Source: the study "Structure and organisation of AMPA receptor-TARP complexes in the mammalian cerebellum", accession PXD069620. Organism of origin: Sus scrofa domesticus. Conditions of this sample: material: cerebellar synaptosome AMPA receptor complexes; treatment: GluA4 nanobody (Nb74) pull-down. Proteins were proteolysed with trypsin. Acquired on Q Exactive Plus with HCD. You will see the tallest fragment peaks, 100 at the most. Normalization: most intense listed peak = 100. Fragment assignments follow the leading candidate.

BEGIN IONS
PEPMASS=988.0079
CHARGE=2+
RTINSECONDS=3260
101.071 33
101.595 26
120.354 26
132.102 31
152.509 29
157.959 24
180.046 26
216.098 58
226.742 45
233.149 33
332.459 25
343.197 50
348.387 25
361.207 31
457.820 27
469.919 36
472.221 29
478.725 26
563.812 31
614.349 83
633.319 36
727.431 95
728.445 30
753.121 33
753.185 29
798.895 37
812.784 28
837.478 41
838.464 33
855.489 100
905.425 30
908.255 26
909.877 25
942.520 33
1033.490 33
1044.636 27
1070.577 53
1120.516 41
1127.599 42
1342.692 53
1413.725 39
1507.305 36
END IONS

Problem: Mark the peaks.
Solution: 132.102: y1, 233.149: y2, 361.207: y3, 633.319: y7, 905.425: y10, 1033.490: y11, 1120.516: y12, 614.349: b6, 727.431: b7, 855.489: b8, 942.520: b9, 1070.577: b10, 1127.599: b11, 1342.692: b13, 1413.725: b14, 343.197: y3-18, 837.478: b8-18, 838.464: b8-17, 798.895: b17-18^2+, 216.098: int QS, 101.071: immonium Q

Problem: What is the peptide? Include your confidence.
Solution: {"KTAAELLQSQGSQAGGSQTL": "high, 99%"}

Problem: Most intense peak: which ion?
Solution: What appears at m/z 855.489 is b8, namely the first 8 residues (KTAAELLQ), charge 1+.

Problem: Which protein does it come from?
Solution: Septin 6 (SEPTIN6, A0A8D1ETA9), residues 648 to 667 (not unique: other genes encoding it, 3).

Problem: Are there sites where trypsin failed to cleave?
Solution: Uncut after K1; total 1.